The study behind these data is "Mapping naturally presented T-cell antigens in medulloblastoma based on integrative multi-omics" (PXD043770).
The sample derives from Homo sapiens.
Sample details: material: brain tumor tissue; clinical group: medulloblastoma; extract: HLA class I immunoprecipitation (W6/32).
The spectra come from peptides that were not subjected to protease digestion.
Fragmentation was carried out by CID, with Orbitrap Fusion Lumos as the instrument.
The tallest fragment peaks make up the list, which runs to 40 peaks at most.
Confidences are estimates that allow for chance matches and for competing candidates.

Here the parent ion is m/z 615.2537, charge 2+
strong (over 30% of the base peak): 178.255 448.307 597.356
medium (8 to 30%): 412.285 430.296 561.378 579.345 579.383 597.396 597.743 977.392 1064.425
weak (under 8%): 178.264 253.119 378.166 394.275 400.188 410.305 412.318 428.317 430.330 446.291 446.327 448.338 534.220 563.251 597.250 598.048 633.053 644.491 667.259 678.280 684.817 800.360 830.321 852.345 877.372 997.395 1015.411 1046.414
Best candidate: DVYSSDYFSF
P(correct): 99%
Modified residues: none; Molecular formula: C58H72N10O20; Cleavages seen: 7 of 9; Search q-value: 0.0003; Protein's organism: Homo sapiens; Precursor neutral mass: 1228.493 Da; Residues whose order the peaks leave open: D1-V2
Explained peaks: {"977.39": "b(8)", "1064.43": "b(9)", "563.25": "y(4)", "253.12": "y(2)", "830.32": "b(7)", "667.26": "b(6)", "400.19": "y(3)", "678.28": "y(5)", "852.35": "y(7)", "1015.41": "y(8)", "997.40": "y(8)-H2O", "1046.41": "b(9)-H2O", "534.22": "b(5)-H2O", "378.17": "b(3)"}